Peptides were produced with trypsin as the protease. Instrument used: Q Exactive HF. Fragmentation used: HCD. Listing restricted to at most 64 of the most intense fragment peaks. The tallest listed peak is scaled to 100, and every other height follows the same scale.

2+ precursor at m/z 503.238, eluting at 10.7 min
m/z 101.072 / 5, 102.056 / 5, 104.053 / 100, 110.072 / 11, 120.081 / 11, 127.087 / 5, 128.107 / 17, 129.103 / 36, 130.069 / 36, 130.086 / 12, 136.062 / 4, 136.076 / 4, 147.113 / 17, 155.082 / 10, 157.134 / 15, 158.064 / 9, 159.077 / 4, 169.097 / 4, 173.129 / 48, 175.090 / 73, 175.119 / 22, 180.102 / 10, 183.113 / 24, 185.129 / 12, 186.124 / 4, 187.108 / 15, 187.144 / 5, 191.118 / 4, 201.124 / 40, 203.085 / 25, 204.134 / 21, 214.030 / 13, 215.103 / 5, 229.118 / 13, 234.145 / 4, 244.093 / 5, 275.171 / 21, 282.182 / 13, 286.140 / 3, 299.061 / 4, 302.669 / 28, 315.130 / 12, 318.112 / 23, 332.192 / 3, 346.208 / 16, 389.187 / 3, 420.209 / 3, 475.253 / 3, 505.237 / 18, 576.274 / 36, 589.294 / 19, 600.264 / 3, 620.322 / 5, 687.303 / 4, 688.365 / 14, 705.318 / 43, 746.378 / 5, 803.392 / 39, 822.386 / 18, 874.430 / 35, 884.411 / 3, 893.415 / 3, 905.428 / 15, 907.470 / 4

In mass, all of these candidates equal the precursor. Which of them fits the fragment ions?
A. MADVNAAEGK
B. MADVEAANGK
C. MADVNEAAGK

The answer is C. For the b and y ions, the match counts are 9 for A, 8 for B and 11 for C.

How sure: secure
Matched peaks: 102.056 -> imm E | 104.053 -> imm M | 129.103 -> y1-H2O | 130.086 -> y1-NH3 | 147.113 -> y1 | 175.090 -> a2 | 186.124 -> y2-H2O | 187.108 -> y2-NH3 | 203.085 -> b2 | 204.134 -> y2 | 215.103 -> DV internal | 244.093 -> NE internal | 275.171 -> y3 | 286.140 -> ADV internal | 315.130 -> NEA internal | 318.112 -> b3 | 346.208 -> y4 | 475.253 -> y5 | 589.294 -> y6 | 688.365 -> y7 | 803.392 -> y8 | 874.430 -> y9